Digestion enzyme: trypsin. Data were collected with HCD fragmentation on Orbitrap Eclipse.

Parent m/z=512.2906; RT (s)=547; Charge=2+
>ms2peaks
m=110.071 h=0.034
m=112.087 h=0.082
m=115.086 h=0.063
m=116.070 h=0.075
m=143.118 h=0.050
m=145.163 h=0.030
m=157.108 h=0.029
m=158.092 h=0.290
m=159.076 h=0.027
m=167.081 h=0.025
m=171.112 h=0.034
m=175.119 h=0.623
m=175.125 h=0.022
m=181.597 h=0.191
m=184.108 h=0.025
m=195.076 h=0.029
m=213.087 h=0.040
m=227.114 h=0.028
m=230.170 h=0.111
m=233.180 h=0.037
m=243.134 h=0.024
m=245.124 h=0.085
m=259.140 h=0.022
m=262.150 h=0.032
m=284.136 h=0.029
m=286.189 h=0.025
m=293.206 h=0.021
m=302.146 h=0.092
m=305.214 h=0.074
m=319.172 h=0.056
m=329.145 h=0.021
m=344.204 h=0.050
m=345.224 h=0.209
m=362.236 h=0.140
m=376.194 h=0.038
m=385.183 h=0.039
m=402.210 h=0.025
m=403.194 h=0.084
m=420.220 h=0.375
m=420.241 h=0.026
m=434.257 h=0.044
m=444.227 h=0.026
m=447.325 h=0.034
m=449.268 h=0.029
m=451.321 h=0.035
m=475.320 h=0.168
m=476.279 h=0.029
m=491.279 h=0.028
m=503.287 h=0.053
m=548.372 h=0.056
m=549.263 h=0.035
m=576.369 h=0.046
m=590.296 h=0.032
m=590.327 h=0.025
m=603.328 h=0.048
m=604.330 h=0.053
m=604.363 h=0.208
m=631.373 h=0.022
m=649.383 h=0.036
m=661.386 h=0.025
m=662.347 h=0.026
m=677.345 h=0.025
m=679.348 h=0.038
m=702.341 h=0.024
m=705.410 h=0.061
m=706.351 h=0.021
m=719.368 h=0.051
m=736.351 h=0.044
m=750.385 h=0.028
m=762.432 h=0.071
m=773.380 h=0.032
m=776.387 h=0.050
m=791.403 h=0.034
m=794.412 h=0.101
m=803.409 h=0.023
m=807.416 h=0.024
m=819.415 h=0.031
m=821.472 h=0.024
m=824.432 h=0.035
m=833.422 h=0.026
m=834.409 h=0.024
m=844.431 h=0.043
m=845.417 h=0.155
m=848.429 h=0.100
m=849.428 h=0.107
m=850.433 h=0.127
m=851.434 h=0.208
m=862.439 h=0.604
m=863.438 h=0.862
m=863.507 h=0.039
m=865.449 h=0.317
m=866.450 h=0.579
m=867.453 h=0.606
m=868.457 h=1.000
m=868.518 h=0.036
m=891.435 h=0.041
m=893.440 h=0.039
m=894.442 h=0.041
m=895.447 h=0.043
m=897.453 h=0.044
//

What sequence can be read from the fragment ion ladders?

The precursor, m/z 512.2906 with charge state 2+, has neutral mass 1022.567 Da.

y series read C-terminus first; origin at water plus a proton (19.018):
y1 175.119: +156.101 = R
y2 262.150: +87.031 = S
y3 319.172: +57.022 = G
y4 420.220: +101.048 = T
y5 549.263: +129.043 = E
y6 662.347: +113.084 = L/I
How far from the last y ion to MH+? 361.23 = G with the terminal +304.21

b series, read from the N-terminus, beginning at a proton (1.007):
b1 362.236: +361.229 = G with the terminal +304.21
b2 475.320: +113.084 = L/I
b3 604.363: +129.043 = E
b4 705.410: +101.047 = T
b5 762.432: +57.022 = G
From the last b ion to the whole peptide (MH+, less water): 243.13 = a gap that fits R + S (order open)

The spectrum is assigned to (+304.21)-GLETGSR, calculated mass 1022.568 Da. The mass differences alone cannot distinguish L from I.

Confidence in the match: secure
Fragment matches: 175.119 y1; 420.220 y4; 158.092 y1-NH3; 604.363 b3; 475.320 b2; 362.236 b1; 302.146 y3-NH3; 245.124 y2-NH3; 403.194 y4-NH3; 112.087 immonium R-NH3; 305.214 cleaved tag; 762.432 b5; 705.410 b4; 319.172 y3; 503.287 p-H2O(2+); 576.369 a3; 549.263 y5; 447.325 a2; 262.150 y2; 157.108 y1-H2O; 662.347 y6; 402.210 y4-H2O